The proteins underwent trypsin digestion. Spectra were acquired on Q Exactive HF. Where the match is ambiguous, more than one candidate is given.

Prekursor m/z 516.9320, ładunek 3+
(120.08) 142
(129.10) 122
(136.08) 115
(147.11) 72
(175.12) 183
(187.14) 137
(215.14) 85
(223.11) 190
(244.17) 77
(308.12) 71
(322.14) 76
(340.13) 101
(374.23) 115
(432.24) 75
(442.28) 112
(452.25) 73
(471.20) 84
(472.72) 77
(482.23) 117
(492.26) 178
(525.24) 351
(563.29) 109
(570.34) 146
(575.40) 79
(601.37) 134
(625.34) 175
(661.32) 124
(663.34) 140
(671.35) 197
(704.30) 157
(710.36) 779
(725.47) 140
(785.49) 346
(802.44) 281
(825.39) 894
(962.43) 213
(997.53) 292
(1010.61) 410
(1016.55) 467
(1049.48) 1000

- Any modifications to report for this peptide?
  No, none to report.

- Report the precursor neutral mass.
  Computed: 1547.774 Da. Method: (m/z − 1.00728) × 3.

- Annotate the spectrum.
  y1 +R	175.12
y4 +YGP	492.26
y6 +FA	710.36
y7 +D	825.39
y9 +SH	1049.48
y9++	525.24
y8-H2O++	472.72
int. TL-CO	187.14
int. TL	215.14
int. SHD	340.13
int. HDFA	471.20
immonium F	120.08
immonium Y	136.08

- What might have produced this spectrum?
  ATLTISHDFAYGPR - confident, 99%

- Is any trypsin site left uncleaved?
  Zero.

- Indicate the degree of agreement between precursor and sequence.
  m/z (calc) = 516.9317; error = +0.6 ppm.

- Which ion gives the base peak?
  At m/z 1049.48: y9, corresponding to the last 9 residues (SHDFAYGPR), charge 1+.